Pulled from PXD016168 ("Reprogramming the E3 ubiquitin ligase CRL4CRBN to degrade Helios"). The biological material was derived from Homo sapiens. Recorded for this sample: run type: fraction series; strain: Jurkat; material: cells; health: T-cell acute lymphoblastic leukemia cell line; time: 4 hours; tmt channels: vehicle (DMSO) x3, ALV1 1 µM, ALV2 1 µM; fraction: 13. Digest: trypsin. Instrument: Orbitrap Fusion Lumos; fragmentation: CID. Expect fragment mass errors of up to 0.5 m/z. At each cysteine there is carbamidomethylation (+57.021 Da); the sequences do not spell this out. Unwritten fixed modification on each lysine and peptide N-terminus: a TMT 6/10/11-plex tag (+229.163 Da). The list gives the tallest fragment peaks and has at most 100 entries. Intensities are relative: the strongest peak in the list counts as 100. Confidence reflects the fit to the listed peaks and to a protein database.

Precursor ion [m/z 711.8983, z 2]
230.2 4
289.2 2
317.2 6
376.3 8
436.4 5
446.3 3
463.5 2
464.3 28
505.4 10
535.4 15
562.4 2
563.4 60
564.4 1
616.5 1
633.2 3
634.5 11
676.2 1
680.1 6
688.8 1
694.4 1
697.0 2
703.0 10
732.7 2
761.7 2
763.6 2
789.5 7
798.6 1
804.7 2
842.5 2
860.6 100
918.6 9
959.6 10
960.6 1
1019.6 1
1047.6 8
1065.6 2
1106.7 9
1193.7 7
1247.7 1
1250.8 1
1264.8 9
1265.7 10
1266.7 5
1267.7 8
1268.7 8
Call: SFVPEEEK, near certain, 99%
Modifications: only the fixed ones
Explained intensity: 79%
Bonds covered: 7 of 7
From protein: PHD finger protein 14 (PHF14, O94880)
Residues: 835-842
Species: Homo sapiens
Precursor neutral mass: 1421.782 Da
Identified fragments: 289.2 is a1, 317.2 is b1, 376.3 is y1, 436.4 is a2, 446.3 is b2-H2O, 464.3 is b2, 505.4 is y2, 535.4 is a3, 563.4 is b3, 564.4 is b3 13C, 634.5 is y3, 703.0 is precursor-H2O^2, 763.6 is y4, 789.5 is b5, 842.5 is y5-H2O, 860.6 is y5, 918.6 is b6, 959.6 is y6, 960.6 is y6 13C, 1047.6 is b7, 1106.7 is y7